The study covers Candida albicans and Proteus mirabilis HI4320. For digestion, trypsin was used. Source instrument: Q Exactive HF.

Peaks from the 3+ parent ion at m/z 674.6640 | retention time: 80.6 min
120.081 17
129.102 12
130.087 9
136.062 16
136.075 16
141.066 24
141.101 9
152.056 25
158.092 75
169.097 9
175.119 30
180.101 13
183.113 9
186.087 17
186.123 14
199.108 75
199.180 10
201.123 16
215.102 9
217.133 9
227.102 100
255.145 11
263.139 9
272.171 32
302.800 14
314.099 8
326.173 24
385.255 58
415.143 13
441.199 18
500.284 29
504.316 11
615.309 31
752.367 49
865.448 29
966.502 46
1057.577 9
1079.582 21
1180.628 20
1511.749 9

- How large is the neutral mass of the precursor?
  Neutral mass = 3 × (m/z − 1.00728) = 2020.970 Da.

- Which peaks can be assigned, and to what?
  [(175.119, "y1"), (272.171, "y2"), (385.255, "y3"), (500.284, "y4"), (615.309, "y5"), (752.367, "y6"), (865.448, "y7"), (966.502, "y8"), (1079.582, "y9"), (1180.628, "y10"), (186.087, "b2"), (158.092, "a2"), (255.145, "a3"), (141.101, "int. AP-CO"), (169.097, "int. AP"), (199.108, "int. PE-CO"), (215.102, "int. VD"), (227.102, "int. PE"), (326.173, "int. PEV"), (441.199, "int. PEVD")]

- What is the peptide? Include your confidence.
  NAPEVDSETLTLHDDLPR
Confidence: confident

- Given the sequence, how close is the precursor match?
  We calculate m/z 674.6640, so the error is 0.0 ppm.